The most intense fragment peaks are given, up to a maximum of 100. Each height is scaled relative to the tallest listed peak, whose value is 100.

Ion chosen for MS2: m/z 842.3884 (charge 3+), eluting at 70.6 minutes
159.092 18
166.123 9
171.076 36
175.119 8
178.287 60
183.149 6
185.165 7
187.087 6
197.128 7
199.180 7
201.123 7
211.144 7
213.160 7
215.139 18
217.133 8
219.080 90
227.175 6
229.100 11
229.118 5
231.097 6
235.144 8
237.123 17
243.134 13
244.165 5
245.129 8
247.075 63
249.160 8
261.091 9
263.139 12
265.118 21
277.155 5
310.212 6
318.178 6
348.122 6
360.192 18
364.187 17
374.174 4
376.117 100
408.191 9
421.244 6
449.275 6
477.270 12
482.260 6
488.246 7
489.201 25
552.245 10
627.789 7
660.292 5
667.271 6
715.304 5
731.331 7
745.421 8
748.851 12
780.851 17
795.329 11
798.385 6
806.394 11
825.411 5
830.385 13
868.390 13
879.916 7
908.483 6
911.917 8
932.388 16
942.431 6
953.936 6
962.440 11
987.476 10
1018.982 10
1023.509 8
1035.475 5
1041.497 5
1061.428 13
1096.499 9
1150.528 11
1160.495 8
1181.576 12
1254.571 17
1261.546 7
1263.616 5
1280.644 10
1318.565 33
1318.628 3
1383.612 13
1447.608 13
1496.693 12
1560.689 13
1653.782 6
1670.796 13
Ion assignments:
318.178 → y3+
552.245 → y5+
667.271 → y6+
795.329 → y7+
932.388 → y8+
1061.428 → y9+
1160.495 → y10+
1261.546 → y11+
1318.565 → y12+
1447.608 → y13+
1560.689 → y14+
780.851 → y14++
830.385 → y15++
911.917 → y16++
962.440 → y17++
1018.982 → y18++
247.075 → b2+
376.117 → b3+
489.201 → b4+
488.246 → y5-CH4SO+
731.331 → y7-CH4SO+
868.390 → y8-CH4SO+
1096.499 → y10-CH4SO+
1254.571 → y12-CH4SO+
1383.612 → y13-CH4SO+
715.304 → y13-H2O++
1496.693 → y14-CH4SO+
748.851 → y14-CH4SO++
798.385 → y15-CH4SO++
879.916 → y16-CH4SO++
219.080 → a2+
348.122 → a3+
185.165 → VL-CO internal
197.128 → LT-H2O internal
199.180 → IL-CO internal
201.123 → TV internal
213.160 → VL internal
215.139 → LT internal
227.175 → IL internal
229.118 → VE internal
235.144 → YV-CO internal
237.123 → TY-CO internal
243.134 → EI internal
261.091 → ME internal
263.139 → YV internal
265.118 → TY internal
364.187 → TYV internal
374.174 → MEI internal
477.270 → LTYV internal
Suggested sequence: DMEILTYVLEGTVEHQDSM[Oxidation]GNK, almost certain
PTMs: oxidation on M19 | Chemical formula: C106H169N27O40S2 | Explained intensity: 66% | Backbone bonds with an ion: 17 of 21 | From protein: Quercetin 2,3-dioxygenase (yhhW, P58116) | Position in protein: 61-82 | Organism: Escherichia coli | Residues the ladder does not order: D1-M2, S18-M19, G20-K22

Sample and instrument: The sample was prepared from Escherichia coli. Sample details: run type: fraction series; strain: K12; material: affinity pull-down eluate from cell lysate; genotype: SPA-tagged yacL; treatment: anti-FLAG pull-down, bait YacL; extract: sulfo-SDA crosslinked tryptic peptides, peptide size exclusion fraction; fraction: SEC fraction 07. Proteins were proteolysed with trypsin. These spectra were measured on Orbitrap Fusion Lumos.